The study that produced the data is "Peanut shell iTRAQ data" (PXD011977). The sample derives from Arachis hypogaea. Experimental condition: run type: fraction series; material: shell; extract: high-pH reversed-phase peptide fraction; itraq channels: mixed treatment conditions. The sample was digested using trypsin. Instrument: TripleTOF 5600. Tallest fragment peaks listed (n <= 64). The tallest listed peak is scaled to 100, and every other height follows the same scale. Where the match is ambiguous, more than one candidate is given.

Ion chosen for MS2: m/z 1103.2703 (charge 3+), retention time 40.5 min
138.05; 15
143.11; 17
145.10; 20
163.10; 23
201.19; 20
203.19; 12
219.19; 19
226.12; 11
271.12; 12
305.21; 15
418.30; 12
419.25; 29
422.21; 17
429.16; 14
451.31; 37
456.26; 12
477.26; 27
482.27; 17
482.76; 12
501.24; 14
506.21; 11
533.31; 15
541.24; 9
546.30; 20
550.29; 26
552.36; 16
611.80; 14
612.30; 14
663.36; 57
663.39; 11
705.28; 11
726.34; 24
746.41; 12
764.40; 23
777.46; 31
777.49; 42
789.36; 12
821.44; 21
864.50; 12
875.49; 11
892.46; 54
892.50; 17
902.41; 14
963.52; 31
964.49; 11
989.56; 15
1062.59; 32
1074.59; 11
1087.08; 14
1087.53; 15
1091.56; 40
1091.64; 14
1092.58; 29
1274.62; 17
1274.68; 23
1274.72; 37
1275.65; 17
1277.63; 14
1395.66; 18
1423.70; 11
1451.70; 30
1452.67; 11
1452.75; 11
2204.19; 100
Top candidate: (+304.21)-NMITGAAQMDGGILVVSAPDGPMPQTK(+304.21) - probable
Modifications: an iTRAQ 8-plex tag on the N-terminus and an iTRAQ 8-plex tag on K27
Chemical formula: C128[13C]14H239N37[15N]2O44S3
Calculated monoisotopic mass: 3306.7236 Da
Precursor error: +19.8 ppm
Backbone bonds with an ion: 11 of 26
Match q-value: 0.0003
Neutral mass: 3306.789 Da
Residues whose order the peaks leave open: N1-M2, T4-G5, Q8-G12, I13-A18, P19-D20, G21-M23, P24-Q25
Peak identities: {"y1": 451.31, "y2": 552.36, "y4": 777.49, "y7": 1062.59, "y9": 1274.68, "b2": 550.29, "b3": 663.39, "b5": 821.44, "b6": 892.50, "b7": 963.52, "b12": 1451.70, "b4-18": 746.41, "a12": 1423.70, "whole tag": 305.21}